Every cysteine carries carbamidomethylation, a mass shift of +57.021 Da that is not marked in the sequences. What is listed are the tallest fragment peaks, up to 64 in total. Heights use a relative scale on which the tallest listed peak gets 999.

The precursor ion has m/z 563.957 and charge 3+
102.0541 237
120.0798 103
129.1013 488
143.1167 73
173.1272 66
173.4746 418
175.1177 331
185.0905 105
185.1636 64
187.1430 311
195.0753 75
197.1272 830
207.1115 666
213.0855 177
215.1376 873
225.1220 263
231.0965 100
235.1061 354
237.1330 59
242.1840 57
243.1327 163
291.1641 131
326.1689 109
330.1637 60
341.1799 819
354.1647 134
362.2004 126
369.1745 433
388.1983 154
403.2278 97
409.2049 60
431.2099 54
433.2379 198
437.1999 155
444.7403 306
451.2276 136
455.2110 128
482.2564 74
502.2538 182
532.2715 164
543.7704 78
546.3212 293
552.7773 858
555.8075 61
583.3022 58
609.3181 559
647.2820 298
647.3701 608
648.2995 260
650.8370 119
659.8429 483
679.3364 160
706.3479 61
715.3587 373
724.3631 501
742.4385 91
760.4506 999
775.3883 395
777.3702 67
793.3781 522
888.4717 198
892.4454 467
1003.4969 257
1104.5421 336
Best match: ELETLTDLKDELDR, 99%
Modified residues: none | Intensity explained: 44% | Backbone bonds with an ion: 10 of 13 | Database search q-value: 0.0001 | Neutral mass: 1688.849 Da | Residues the ladder does not order: E1-L2, K9-D10, L12-D13
Identified fragments:
  215.1376 a2
  552.7773 y9 2+
  609.3181 y10 2+
  724.3631 y12 2+
  659.8429 y11 2+
  775.3883 y6
  715.3587 y12-H2O 2+
  1104.5421 y9
  175.1177 y1
  444.7403 y7 2+
  225.1220 b2-H2O
  1003.4969 y8
  102.0541 a1
  888.4717 y7
  502.2538 y8 2+
  213.0855 int ET-H2O
  532.2715 y4
  243.1327 b2
  388.1983 y6 2+
  354.1647 b3-H2O
  455.2110 b4-H2O
  650.8370 y11-H2O 2+
  231.0965 int ET
  403.2278 y3
  543.7704 y9-H2O 2+
  330.1637 int LTD
  242.1840 int LK
  431.2099 int TLTD

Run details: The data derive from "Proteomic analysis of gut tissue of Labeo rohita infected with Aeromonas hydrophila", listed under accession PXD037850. Sample: Labeo rohita. Sample conditions: material: intestine tissue; treatment: vehicle (PBS injection); time: 48 hours post infection. The digest was prepared with trypsin. The measurements used Orbitrap Fusion as the mass spectrometer and HCD for fragmentation.